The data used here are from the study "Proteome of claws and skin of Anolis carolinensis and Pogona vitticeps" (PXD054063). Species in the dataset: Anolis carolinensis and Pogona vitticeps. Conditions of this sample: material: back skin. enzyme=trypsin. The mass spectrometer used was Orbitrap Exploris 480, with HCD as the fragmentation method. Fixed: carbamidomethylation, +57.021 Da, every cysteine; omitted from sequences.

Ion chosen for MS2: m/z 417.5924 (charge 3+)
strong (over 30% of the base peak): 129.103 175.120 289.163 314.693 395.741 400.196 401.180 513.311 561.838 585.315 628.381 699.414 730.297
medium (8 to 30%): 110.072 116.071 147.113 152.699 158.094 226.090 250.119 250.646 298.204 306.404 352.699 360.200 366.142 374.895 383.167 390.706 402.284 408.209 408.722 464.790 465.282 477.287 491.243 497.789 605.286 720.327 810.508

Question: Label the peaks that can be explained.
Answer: y1-H2O 129.103 | y1 147.113 | y5++ 314.693 | y10+++ 374.895 | y3 402.284 | y9++ 513.311 | y10++ 561.838 | y5 628.381 | y6 699.414

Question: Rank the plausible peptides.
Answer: KPPTKAPEVRK (very strong, 99%)